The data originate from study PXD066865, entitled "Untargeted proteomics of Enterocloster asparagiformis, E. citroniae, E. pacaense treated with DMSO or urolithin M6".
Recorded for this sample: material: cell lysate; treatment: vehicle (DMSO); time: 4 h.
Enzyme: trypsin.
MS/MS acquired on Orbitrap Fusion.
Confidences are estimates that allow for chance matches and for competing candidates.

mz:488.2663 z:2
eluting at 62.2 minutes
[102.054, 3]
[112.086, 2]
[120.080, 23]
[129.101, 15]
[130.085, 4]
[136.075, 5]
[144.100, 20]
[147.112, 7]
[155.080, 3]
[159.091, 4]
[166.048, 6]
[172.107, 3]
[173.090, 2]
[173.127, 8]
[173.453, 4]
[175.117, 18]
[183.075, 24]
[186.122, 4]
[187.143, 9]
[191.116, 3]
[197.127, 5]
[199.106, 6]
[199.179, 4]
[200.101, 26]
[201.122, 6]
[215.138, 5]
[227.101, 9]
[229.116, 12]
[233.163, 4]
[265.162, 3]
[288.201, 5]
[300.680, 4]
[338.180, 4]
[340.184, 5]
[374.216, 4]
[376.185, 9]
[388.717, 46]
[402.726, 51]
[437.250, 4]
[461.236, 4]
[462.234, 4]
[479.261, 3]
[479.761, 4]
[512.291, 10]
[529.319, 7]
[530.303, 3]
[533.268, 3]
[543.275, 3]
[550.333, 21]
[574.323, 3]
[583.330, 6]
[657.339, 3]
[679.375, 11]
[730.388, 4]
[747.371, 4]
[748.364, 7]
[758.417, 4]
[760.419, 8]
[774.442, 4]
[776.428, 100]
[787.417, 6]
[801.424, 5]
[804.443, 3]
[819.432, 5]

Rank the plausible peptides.
AQPELVYR (0.99)

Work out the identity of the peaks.
imm(E) 102.054
imm(R-NH3) 112.086
imm(Y) 136.075
a2 172.107
y1 175.117
b2-NH3 183.075
int(PE-CO) 199.106
b2 200.101
int(PE) 227.101
y2 338.180
int(PEL) 340.184
y6^2 388.717
y3 437.250
prec-H2O^2 479.261
y4 550.333
y5 679.375
y6-H2O 758.417
y6 776.428